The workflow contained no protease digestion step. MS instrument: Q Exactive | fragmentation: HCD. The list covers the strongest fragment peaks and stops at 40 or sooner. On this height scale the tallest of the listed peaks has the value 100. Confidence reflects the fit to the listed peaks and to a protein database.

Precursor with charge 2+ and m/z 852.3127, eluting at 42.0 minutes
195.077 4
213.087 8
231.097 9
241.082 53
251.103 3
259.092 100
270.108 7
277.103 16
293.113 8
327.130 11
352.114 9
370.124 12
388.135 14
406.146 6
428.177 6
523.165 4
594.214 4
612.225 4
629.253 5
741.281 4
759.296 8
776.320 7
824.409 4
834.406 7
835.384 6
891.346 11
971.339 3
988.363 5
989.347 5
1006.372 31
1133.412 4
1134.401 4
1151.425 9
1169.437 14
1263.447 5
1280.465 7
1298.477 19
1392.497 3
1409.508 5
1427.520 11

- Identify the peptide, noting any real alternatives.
  1. GPGDTSNFDDYEEEE [98%]

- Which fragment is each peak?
  259.092 y2-H2O
1006.372 b10
1298.477 b12
277.103 y2
1169.437 b11
388.135 y3-H2O
327.130 b4
891.346 b9
1427.520 b13
1151.425 b11-H2O
293.113 int(YE)
759.296 b8-NH3
1280.465 b12-H2O
270.108 int(PGD)
776.320 b8
428.177 b5
406.146 y3
989.347 b10-NH3
1409.508 b13-H2O
988.363 b10-H2O
629.253 b7
612.225 b7-NH3
523.165 int(DDYE)